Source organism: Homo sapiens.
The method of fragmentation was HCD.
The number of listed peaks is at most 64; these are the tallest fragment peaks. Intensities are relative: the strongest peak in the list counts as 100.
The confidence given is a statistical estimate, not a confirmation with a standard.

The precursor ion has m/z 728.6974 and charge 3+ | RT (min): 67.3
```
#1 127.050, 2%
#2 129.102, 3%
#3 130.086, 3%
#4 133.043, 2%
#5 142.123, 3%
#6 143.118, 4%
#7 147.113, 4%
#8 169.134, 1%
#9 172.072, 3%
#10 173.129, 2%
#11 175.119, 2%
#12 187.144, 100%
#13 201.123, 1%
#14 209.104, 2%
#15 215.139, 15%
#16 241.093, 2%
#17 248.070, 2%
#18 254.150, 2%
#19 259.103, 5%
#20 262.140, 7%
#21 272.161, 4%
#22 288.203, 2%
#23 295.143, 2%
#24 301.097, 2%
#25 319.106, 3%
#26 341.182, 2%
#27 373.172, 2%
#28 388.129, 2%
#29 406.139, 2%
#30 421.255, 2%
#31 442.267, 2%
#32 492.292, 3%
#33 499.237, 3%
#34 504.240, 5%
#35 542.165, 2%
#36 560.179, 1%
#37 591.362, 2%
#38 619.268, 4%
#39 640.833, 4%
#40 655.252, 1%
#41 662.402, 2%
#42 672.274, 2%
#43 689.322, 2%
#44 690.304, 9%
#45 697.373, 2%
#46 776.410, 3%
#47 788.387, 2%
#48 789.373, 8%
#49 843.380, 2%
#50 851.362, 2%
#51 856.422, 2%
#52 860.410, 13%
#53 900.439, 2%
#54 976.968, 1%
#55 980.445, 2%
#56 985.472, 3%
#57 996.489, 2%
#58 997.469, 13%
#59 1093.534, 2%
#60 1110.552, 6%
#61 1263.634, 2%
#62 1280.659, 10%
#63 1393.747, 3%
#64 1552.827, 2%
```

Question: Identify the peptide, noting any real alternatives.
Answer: TIGNSC[+57.0215]GTIGLIHAVAN[+0.9840]NQDK
Estimated confidence: 90%
Also possible: none

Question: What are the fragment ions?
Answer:
129.10 → y1-H2O+
130.09 → y1-NH3+
133.04 → Imm-C(cam)
147.11 → y1+
172.07 → internal-GN
187.14 → a2+
209.10 → internal-HA
215.14 → b2+
241.09 → internal-GNS-H2O
248.07 → internal-SC[+57.0215]
254.15 → b3-H2O+
259.10 → internal-GNS
262.14 → y2+
272.16 → b3+
301.10 → internal-C[+57.0215]GT-H2O
319.11 → internal-C[+57.0215]GT
373.17 → y3-NH3+
406.14 → internal-SC[+57.0215]GT
421.26 → internal-GLIH
499.24 → y9++
504.24 → y4+
619.27 → y5+
640.83 → y12++
672.27 → b7-H2O+
690.30 → y6+
697.37 → y13++
776.41 → y15++
789.37 → y7+
843.38 → y8-NH3+
856.42 → y16++
860.41 → y8+
976.97 → y19-NH3++
980.45 → y9-NH3+
985.47 → y19++
997.47 → y9+
1093.53 → y10-NH3+
1110.55 → y10+
1263.63 → y12-NH3+
1280.66 → y12+
1393.75 → y13+

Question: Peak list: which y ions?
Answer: y1, y2, y4, y5, y6, y7, y8, y9, y10, y12, y13, y15, y16 and y19.

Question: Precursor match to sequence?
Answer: Expected m/z 728.6953; deviation +2.9 ppm.

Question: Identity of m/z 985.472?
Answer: Ion y19++ is the peak at m/z 985.472: the last 19 residues (GNSCGTIGLIHAVANNQDK), charge 2+.